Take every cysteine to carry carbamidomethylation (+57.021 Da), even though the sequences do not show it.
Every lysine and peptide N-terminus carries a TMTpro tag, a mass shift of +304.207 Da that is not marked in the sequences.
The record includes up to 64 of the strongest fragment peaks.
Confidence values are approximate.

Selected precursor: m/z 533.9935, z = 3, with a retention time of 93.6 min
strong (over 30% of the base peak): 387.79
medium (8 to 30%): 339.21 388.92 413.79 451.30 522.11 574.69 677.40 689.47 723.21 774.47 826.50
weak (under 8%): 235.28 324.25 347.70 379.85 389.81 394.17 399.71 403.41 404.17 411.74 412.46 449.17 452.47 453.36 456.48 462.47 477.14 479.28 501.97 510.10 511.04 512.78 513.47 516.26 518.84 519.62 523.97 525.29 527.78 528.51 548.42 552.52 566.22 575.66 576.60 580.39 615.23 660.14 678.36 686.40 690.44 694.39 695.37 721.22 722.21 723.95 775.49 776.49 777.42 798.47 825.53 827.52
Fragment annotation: 451.30 [y1 +K] | 580.39 [y2 +E] | 677.40 [y3 +P] | 339.21 [y3++] | 774.47 [y4 +P] | 387.79 [y4++] | 512.78 [y6++ +LH] | 689.47 [b4] | 826.50 [b5 +H] | 413.79 [b5++] | 462.47 [b6++ +P] | 678.36 [y3 M+1] | 690.44 [b4 M+1] | 775.49 [y4 M+1] | 827.52 [b5 M+1]
Best match: LSALHPPEK
Probability: 99%
Theoretical neutral mass: 1598.9641 Da | Precursor error: -3.4 ppm | Share of listed intensity explained: 60% | Backbone bonds with an ion: 6 of 8 | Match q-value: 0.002 | Neutral mass: 1598.959 Da | Order not shown by the fragments: L1-A3

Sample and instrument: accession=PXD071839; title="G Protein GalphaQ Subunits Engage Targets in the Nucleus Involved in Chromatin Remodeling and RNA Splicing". The sample analysed here came from Homo sapiens. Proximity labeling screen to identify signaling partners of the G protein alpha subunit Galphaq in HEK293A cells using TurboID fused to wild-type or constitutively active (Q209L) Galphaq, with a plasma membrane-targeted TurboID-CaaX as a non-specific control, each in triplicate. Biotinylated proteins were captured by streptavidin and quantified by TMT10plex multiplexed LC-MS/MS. Sample conditions: strain: HEK293A; material: cells; extract: streptavidin pulldown of biotinylated proteins; multiplexed conditions: Galphaq(Q209L)-TurboID, Galphaq(wild type)-TurboID, TurboID-CaaX control. The sample was digested using trypsin. MS/MS on Orbitrap Fusion, fragmentation by CID. Expect fragment mass errors of up to 0.5 m/z.